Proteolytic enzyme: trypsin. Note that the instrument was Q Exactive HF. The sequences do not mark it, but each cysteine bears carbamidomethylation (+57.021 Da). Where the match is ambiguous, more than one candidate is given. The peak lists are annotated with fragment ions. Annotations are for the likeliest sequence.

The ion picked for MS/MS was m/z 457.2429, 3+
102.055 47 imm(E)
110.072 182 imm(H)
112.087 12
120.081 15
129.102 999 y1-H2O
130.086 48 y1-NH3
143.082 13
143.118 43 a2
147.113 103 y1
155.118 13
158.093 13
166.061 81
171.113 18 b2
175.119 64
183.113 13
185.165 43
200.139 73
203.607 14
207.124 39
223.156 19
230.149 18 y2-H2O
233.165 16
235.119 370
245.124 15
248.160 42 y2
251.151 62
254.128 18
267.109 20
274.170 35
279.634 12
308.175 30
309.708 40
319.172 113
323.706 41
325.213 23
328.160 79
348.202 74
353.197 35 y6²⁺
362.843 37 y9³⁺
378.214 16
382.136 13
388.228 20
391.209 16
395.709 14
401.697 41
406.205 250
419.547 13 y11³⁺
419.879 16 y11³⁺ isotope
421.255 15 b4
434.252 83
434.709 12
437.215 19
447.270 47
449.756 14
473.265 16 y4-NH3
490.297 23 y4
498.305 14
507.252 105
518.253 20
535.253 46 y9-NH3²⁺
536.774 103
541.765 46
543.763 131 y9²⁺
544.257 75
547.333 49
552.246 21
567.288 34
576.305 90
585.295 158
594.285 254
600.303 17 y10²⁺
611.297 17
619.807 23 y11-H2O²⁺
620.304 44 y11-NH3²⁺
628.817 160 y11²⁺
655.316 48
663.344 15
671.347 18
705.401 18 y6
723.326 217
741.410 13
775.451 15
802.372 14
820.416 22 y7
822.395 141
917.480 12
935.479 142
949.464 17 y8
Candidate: LGIHEDSQNKTK (99%)
Modifications: none; Mass error: +5.2 ppm; Explained intensity: 38%; Cleavages seen: 9 of 11; Observed mass: 1368.707 Da; Order taken from the database: S7-Q8, N9-K10